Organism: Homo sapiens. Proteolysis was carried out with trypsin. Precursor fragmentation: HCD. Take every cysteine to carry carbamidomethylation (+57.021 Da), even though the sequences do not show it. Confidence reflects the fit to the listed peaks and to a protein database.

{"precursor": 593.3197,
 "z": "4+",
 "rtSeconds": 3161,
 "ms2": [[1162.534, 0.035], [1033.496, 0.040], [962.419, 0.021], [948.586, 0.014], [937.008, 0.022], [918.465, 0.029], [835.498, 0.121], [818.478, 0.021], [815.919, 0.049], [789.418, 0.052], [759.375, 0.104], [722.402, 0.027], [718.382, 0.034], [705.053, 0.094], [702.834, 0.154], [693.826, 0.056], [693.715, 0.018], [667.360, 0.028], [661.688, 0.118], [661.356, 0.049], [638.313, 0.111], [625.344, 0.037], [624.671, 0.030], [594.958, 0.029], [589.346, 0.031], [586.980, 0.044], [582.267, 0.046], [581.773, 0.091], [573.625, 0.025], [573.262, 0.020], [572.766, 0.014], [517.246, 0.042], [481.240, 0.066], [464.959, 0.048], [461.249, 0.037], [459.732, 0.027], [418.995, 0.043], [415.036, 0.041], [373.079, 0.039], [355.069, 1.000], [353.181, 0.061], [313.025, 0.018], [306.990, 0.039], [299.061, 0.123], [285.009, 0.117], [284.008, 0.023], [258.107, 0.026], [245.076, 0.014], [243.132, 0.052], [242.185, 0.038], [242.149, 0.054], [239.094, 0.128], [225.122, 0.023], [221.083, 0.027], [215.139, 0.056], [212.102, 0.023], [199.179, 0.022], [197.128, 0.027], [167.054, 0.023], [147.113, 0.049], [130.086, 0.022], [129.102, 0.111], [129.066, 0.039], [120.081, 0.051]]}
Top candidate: EQLQLKIIEIEDEAEKWQK
Reliability: almost certain
Calculated mass: 2369.2478 Da
Mass error: +0.8 ppm
Intensity explained: 39%
Bonds covered: 16 of 18
Protein match: Tripartite motif-containing protein 29 (TRIM29, Q14134)
Position in protein: 276-294
Species: Homo sapiens
Neutral mass: 2369.250 Da
Order not shown by the fragments: E1-Q2, W17-Q18
Marked peaks:
* 147.113 = y1
* 461.249 = y3
* 589.346 = y4
* 718.382 = y5
* 789.418 = y6
* 918.465 = y7
* 459.732 = y7 2+
* 1033.496 = y8
* 517.246 = y8 2+
* 1162.534 = y9
* 581.773 = y9 2+
* 638.313 = y10 2+
* 702.834 = y11 2+
* 759.375 = y12 2+
* 815.919 = y13 2+
* 586.980 = y14 3+
* 624.671 = y15 3+
* 667.360 = y16 3+
* 705.053 = y17 3+
* 258.107 = b2
* 129.102 = y1-H2O
* 130.086 = y1-NH3
* 572.766 = y9-H2O 2+
* 573.262 = y9-NH3 2+
* 693.826 = y11-H2O 2+
* 353.181 = b3-H2O
* 481.240 = b4-H2O
* 835.498 = b7-H2O
* 948.586 = b8-H2O